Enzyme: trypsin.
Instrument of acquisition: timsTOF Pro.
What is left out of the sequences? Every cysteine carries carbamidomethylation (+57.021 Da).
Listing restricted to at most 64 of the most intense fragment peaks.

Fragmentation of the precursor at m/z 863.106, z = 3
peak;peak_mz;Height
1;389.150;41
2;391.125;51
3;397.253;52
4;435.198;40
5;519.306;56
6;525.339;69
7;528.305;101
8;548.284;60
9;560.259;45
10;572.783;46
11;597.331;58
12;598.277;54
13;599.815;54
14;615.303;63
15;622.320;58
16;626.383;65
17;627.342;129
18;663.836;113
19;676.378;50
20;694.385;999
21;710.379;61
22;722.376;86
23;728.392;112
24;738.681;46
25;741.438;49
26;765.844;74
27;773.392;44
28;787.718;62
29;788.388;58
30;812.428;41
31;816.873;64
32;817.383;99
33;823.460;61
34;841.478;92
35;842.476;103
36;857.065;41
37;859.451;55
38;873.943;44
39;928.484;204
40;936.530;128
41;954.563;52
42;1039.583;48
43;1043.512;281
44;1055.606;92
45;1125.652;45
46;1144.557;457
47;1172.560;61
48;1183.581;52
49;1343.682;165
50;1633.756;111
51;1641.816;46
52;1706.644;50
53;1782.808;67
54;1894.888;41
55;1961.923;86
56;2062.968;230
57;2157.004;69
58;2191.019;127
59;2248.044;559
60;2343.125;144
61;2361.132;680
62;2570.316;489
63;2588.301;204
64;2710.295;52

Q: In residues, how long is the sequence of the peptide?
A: 23 residues long.

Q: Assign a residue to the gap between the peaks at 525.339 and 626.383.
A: Observed 101.044, residue mass 101.048, matched to threonine (T).

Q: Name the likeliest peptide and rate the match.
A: LLLGQTNTLTCEVTDAYPAEHLK
Est. probability: 99%

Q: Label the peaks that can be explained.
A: {"y3": 397.253, "y5": 597.331, "y6": 694.385, "y8": 928.484, "y9": 1043.512, "y10": 1144.557, "y10^2": 572.783, "y11^2": 622.320, "y14": 1633.756, "y14^2": 817.383, "y17": 1961.923, "y18": 2062.968, "y20": 2248.044, "y21": 2361.132, "y21^3": 787.718, "b5": 525.339, "b6": 626.383, "b8": 841.478, "b9": 954.563, "b10": 1055.606, "b20": 2191.019, "y6-H2O": 676.378, "y21-H2O": 2343.125, "y21-NH3^2": 1172.560, "b8-H2O": 823.460, "b15-H2O": 1641.816, "internal CEV": 389.150, "internal TCE": 391.125, "internal PAEH": 435.198, "internal PAEHL": 548.284}